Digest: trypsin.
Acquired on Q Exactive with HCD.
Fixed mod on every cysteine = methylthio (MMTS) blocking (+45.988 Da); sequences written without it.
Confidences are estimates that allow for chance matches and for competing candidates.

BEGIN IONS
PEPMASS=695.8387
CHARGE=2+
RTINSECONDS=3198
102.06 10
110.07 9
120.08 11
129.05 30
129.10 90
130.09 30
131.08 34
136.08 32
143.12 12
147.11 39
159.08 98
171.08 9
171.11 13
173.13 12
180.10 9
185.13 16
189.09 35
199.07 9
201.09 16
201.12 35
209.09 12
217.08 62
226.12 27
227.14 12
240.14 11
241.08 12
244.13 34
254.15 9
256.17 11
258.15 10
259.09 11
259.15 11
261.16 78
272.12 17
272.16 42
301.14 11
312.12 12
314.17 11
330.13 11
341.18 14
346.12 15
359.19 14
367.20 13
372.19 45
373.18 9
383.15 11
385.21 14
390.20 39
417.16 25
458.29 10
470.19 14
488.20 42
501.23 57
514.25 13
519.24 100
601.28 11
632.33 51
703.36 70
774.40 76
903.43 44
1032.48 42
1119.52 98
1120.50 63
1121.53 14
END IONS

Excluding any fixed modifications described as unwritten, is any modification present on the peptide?
No, none.

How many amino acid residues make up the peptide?
13 residues long.

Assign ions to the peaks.
y1	147.11
y2	261.16
y3	390.20
y4	519.24
y5	632.33
y6	703.36
y7	774.40
y8	903.43
y9	1032.48
y10	1119.52
b2	159.08
b3	272.16
b4	359.19
y1-H2O	129.10
y1-NH3	130.09
y2-NH3	244.13
y3-H2O	372.19
y4-H2O	501.23
b3-H2O	254.15
b4-H2O	341.18
a2	131.08
internal-GI-CO	143.12
internal-GI	171.11
internal-IS-CO	173.13
internal-AI	185.13
internal-SE-CO	189.09
internal-SE-H2O	199.07
internal-EA	201.09
internal-IS	201.12
internal-SE	217.08
internal-GIS-H2O	240.14
internal-EE-H2O	241.08
internal-AAI	256.17
internal-GIS	258.15
internal-EE	259.09
internal-EAA	272.12
internal-EEA-H2O	312.12
internal-AIE	314.17
internal-EEA	330.13
internal-SEE	346.12
internal-EAAI	385.21
internal-SEEA	417.16
imm. E	102.06

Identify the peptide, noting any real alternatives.
1. TGISEEAAIEENK (prob. 0.99)